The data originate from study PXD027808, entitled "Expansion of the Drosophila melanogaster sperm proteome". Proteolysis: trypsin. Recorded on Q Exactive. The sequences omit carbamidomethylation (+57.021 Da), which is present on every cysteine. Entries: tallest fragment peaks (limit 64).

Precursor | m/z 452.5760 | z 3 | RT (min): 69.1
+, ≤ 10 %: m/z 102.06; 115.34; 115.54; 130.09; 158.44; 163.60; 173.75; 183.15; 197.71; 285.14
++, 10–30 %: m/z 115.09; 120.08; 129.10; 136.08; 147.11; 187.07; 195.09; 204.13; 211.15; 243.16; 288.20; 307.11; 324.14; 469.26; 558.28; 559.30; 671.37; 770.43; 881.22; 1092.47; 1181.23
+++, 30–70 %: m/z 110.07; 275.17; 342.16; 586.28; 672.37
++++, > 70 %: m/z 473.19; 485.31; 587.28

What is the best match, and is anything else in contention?
HGFMLVGEPLAGK [0.99]

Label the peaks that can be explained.
y1 at 147.11, y2 at 204.13, y3 at 275.17, y5 at 485.31, y5^2 at 243.16, y7 at 671.37, b2 at 195.09, b3 at 342.16, b4 at 473.19, b5 at 586.28, y1-18 at 129.10, y1-17 at 130.09, b3-18 at 324.14, a5 at 558.28, internal-PL-28 at 183.15, internal-GE at 187.07, internal-PL at 211.15, E immonium at 102.06, H immonium at 110.07, F immonium at 120.08

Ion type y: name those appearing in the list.
y1, y2, y3, y5 and y7.

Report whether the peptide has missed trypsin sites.
The peptide contains none.

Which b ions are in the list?
b2, b3, b4 and b5.